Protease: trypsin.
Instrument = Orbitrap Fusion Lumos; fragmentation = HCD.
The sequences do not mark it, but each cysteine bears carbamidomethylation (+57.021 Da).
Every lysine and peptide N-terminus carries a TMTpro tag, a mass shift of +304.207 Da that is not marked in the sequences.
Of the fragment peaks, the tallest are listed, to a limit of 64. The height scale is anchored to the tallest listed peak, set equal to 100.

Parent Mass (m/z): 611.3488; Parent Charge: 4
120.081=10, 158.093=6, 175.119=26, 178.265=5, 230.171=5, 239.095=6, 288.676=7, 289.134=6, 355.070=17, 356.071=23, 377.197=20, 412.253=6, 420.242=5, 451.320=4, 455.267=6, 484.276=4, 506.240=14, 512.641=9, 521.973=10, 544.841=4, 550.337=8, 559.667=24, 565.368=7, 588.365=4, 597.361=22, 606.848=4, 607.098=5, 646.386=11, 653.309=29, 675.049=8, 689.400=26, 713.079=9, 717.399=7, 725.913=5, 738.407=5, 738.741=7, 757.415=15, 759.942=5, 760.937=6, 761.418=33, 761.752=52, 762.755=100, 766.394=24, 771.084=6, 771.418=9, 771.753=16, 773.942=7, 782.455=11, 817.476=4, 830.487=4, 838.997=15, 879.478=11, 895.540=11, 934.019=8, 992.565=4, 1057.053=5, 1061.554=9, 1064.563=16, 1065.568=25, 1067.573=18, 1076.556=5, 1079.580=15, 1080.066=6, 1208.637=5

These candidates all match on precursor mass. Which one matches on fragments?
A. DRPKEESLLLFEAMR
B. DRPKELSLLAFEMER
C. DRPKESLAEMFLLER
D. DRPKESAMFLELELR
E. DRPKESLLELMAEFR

Answer: A, DRPKEESLLLFEAMR. For the b and y ions, the match counts are 25 for A, 7 for B, 7 for C, 7 for D and 13 for E.

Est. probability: 99%
Fragment assignments:
y1: 175.119
y3: 377.197
y4: 506.240
y5: 653.309
y6: 766.394
y7: 879.478
y8: 992.565
y10: 1208.637
y13^2: 934.019
y14^3: 675.049
b1: 420.242
b2^2: 288.676
b5^3: 412.253
b6^3: 455.267
b7^2: 725.913
b7^3: 484.276
b8^2: 782.455
b8^3: 521.973
b9^2: 838.997
b9^3: 559.667
b10^2: 895.540
b10^3: 597.361
b11^3: 646.386
b12^3: 689.400
b13^3: 713.079
y1-NH3: 158.093
y2-NH3: 289.134
b4-NH3^2: 544.841
b7-NH3^2: 717.399
b8-NH3^2: 773.942
b9-NH3^2: 830.487
parent-H2O^4: 606.848
parent-NH3^4: 607.098
Imm-F: 120.081